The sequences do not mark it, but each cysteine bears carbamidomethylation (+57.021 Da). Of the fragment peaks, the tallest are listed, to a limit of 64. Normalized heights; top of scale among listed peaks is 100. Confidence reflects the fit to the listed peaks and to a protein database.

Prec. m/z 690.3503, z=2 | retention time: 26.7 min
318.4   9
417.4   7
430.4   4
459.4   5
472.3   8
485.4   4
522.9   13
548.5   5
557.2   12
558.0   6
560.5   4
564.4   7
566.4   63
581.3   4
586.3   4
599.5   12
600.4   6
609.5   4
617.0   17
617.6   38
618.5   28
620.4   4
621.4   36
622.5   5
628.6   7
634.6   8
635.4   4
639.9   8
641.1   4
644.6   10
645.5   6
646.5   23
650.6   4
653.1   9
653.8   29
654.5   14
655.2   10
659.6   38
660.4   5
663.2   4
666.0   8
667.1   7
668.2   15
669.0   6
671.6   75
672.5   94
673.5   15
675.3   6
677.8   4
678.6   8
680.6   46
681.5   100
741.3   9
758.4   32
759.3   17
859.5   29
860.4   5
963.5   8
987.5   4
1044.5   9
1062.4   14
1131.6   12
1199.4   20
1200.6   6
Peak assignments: 417.4 y3 | 564.4 y4 | 621.4 y5 | 758.4 y6 | 859.5 y7 | 430.4 y7^2 | 987.5 y8 | 1044.5 y9 | 1131.6 y10 | 566.4 y10^2 | 639.9 y11^2 | 963.5 b9 | 1062.4 b10 | 1199.4 b11 | 522.9 y9^2 or b10-H2O^2 | 741.3 b7-H2O or y6-NH3 | 681.5 precursor-H2O^2 | 622.5 y5 13C | 860.4 y7 13C
Sequences that fit:
1) TFSGQTHGFVHR[+6.0201] - 99%
Modified residues: a heavy SILAC label on R12; Elemental formula: C55[13C]6H88N20O17; Calculated monoisotopic mass: 1378.6838 Da; Error: +1.7 ppm; Explained intensity: 37%; Bonds covered: 11 of 11; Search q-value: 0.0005; From protein: Carboxymethylenebutenolidase homolog (Cmbl, Q8R1G2); Location: 206-217; Organism: Mus musculus; Measured neutral mass: 1378.686 Da; Residues whose order the peaks leave open: none

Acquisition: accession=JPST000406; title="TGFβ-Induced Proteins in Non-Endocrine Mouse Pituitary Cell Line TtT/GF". The origin of the sample is Mus musculus. Conditions of this sample: strain: TtT/GF; material: cultured cells; silac mix: vehicle (light) and SB431542 TGFβ receptor I inhibitor (heavy); fraction: fraction 22. Digest: trypsin. The mass spectrometer used for acquisition was LTQ Orbitrap. Expect fragment mass errors of up to 0.5 m/z.